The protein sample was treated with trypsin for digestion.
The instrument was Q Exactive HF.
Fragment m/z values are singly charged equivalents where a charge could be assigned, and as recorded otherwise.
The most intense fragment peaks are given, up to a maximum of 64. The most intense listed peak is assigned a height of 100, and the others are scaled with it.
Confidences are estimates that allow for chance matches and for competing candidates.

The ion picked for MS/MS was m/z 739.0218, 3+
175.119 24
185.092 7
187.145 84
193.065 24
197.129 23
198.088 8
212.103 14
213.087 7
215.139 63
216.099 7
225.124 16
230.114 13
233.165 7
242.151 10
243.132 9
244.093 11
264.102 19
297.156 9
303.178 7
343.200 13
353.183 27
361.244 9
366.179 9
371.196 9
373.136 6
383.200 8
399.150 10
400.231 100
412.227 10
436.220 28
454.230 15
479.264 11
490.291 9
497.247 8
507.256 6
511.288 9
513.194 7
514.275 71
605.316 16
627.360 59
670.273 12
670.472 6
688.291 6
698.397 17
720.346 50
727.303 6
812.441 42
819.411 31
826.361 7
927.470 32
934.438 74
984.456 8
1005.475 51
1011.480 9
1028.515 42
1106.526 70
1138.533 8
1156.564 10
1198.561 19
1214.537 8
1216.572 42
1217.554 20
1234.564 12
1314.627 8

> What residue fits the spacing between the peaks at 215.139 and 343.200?
A gap of 128.061 fits glutamine (Q), residue mass 128.059.

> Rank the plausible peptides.
TIQSVDQEGTQTDNALNPQR
Est. probability: 0.99

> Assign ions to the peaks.
175.119: y1+, 187.145: a2+, 197.129: b2-H2O+, 198.088: int(QS-H2O), 212.103: int(NP), 215.139: b2+, 216.099: int(QS), 230.114: int(TQ), 242.151: int(IQ), 244.093: int(DQ), 303.178: y2+, 343.200: b3+, 373.136: int(DQE), 400.231: y3+, 497.247: y4-NH3+, 511.288: b5-H2O+, 514.275: y4+, 627.360: y5+, 698.397: y6+, 812.441: y7+, 927.470: y8+, 1011.480: y9-NH3+, 1028.515: y9+, 1156.564: y10+

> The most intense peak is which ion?
The identity of the m/z 400.231 peak is y3+: the last 3 residues (PQR), charge 1+.